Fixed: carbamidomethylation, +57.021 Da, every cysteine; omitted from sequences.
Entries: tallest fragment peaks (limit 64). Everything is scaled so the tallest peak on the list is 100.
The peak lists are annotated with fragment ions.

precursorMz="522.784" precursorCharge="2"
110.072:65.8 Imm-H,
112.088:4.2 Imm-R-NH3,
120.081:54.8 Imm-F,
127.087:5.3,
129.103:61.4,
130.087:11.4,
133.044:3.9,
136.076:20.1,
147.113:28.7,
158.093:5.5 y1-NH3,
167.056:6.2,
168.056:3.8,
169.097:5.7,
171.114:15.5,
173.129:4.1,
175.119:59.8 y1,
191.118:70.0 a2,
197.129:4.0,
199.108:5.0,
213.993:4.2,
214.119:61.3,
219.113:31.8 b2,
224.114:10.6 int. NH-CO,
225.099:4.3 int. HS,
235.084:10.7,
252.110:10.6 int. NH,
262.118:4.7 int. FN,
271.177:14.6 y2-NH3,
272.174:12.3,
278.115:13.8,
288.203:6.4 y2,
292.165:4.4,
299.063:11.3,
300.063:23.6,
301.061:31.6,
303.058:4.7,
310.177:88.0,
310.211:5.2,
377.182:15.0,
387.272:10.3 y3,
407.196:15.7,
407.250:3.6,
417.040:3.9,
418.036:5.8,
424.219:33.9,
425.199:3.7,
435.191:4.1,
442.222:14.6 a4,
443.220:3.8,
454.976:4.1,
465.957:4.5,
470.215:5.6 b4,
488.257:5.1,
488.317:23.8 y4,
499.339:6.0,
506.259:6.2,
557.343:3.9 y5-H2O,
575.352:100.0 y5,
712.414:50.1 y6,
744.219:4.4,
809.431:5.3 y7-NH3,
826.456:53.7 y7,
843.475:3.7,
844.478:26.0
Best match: AFNHSTVLR 0.99
Chemical formula: C46H73N15O13; Theoretical neutral mass: 1043.5512 Da; Matched intensity: 51%; Cleavages seen: 7 of 8; From protein: Zinc finger protein 250 (ZNF250, P15622); Position in protein: 319-327; Species: Homo sapiens; Order not shown by the fragments: A1-F2

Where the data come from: The origin of the sample is Homo sapiens. Conditions of this sample: strain: HEK293T; material: cells; method: Q Exactive, data-dependent MS/MS. For digestion, trypsin was used. Ion dissociation was performed by HCD.